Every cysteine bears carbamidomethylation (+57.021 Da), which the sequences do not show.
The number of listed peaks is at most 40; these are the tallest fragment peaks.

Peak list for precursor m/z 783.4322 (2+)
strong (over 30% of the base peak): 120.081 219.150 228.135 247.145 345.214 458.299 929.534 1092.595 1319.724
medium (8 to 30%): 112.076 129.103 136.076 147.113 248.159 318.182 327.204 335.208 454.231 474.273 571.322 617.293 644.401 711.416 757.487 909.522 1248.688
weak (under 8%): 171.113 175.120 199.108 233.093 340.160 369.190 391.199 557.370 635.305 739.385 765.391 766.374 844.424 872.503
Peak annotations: {"120.08": "immonium F", "129.10": "y1-H2O", "136.08": "immonium Y", "147.11": "y1", "171.11": "VA internal", "199.11": "PT internal", "219.15": "a2", "228.14": "AK(fo) internal", "247.15": "b2", "248.16": "y2", "318.18": "b3", "327.20": "y3-H2O", "345.21": "y3", "391.20": "AK(fo)Y internal", "458.30": "y4", "474.27": "b4", "557.37": "y5", "644.40": "y6", "757.49": "y7", "872.50": "y8", "929.53": "y9", "1092.60": "y10", "1248.69": "y11", "1319.72": "y12"}
Hits: {"FVAK(fo)YGDLSVLPTK": "90%"}
PTMs: formylation on K4; Monoisotopic mass: 1564.8501 Da; Mass error: -0.2 ppm; Share of listed intensity explained: 81%; Protein's organism: Sordaria macrospora

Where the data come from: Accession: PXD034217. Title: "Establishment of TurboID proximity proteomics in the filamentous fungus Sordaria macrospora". The sample material stems from Sordaria macrospora. Sample details: material: mycelium; medium: Sordaria Westergaard's medium with 50 nM biotin and 40 mg/L arginine; time: 4 days growth; treatment: biotin boost 10 µM, 30 min; extract: biotin affinity purification (Strep-Tactin). The digest was prepared with trypsin. MS/MS acquired on Q Exactive HF. Fragment m/z values are singly charged equivalents where a charge could be assigned, and as recorded otherwise.